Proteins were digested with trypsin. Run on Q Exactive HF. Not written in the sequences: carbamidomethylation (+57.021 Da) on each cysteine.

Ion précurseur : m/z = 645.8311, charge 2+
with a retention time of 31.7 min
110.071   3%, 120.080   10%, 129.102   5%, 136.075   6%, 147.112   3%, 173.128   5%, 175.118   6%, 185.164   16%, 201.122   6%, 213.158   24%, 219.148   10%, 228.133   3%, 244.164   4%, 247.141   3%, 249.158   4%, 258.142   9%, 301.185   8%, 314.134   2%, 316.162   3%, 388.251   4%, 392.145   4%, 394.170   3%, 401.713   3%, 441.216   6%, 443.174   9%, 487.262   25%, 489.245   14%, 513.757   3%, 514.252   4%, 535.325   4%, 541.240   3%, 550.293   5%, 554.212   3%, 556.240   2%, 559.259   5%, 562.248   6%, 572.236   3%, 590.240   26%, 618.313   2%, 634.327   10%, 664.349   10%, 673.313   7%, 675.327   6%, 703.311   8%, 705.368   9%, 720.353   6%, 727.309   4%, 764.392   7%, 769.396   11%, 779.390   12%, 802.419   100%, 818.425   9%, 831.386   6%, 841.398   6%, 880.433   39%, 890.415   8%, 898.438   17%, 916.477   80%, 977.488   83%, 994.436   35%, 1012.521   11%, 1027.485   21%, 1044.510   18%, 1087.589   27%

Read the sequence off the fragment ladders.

Precursor (2+) at m/z 645.8311: neutral mass 1289.648 Da.

Beginning at water plus a proton (19.018), read the y ions from the C-terminus:
y1 147.112: +128.094 = K
y2 244.164: +97.052 = P
y3 301.185: +57.021 = G
y4 487.262: +186.077 = W
y5 634.327: +147.065 = F
y6 705.368: +71.041 = A
y7 802.419: +97.051 = P
y9 1044.510: +242.091 = a gap that could be N + Q
Gap from the last y ion to MH+: 246.14 = a gap that could be F + V

b series, reading in from the N-terminus, initial value a proton (1.007):
b2 247.141: +246.134 = a gap that could be F + V
b4 489.245: +242.104 = a gap that could be N + Q

That gives [gap 246.134][gap 242.104]PAFWGPK; these steps do not settle the rest.

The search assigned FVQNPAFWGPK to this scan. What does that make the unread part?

FV accounts for the 246.134 gap (calc. 246.137).
QN accounts for the 242.104 gap (calc. 242.102).
Total: 1289.656 Da calculated, 1289.648 Da from the precursor.

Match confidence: 99%
Explained peaks: 802.42 (y7); 487.26 (y4); 1027.49 (y9-NH3); 1044.51 (y9); 489.25 (b4); 219.15 (a2); 120.08 (imm. F); 634.33 (y5); 705.37 (y6); 301.19 (y3); 559.26 (internal-PAFWG); 129.10 (y1-H2O); 514.25 (y9-NH3^2+); 244.16 (y2); 401.71 (y7^2+); 247.14 (b2); 147.11 (y1); 316.16 (internal-PAF)